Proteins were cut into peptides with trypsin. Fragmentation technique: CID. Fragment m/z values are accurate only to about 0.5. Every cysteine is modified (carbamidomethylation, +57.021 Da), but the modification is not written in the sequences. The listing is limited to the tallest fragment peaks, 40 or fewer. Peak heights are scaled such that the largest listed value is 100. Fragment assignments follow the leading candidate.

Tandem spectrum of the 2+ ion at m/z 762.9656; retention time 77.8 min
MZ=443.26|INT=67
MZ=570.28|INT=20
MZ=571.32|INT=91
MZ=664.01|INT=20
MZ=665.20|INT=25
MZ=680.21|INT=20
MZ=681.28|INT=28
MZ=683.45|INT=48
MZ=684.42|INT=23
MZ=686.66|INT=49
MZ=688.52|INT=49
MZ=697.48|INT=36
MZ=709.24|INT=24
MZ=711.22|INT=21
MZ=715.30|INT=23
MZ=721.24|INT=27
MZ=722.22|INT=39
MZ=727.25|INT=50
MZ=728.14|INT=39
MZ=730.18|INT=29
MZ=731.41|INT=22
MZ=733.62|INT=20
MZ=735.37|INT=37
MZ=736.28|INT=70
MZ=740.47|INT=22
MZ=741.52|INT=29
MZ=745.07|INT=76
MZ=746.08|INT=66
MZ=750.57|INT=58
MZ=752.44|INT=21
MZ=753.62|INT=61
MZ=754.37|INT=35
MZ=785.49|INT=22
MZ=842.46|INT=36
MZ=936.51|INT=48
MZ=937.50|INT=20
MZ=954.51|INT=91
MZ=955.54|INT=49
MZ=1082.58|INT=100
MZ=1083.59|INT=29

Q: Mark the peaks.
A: b10 = 1082.58 | b9 = 954.51 | y5 = 571.32 | y4 = 443.26 | prec-H2O^2 = 753.62 | y9 = 955.54 | b6 = 683.45 | b9-H2O = 936.51 | b13^2 or y13-H2O^2 = 697.48 | y8 = 842.46 | b10 M+1 = 1083.59 | b6-H2O = 665.20 | y6 = 684.42 | y7 = 785.49 | b7 = 740.47 | b9-H2O M+1 = 937.50 | b5 = 570.28

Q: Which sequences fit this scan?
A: LLVEDIGTLKPTIL, probability 0.99

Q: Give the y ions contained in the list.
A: y4, y5, y6, y7, y8 and y9.

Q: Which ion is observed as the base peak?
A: m/z: 1082.58 | Ion: b10 | Description: the first 10 residues (LLVEDIGTLK), charge 1+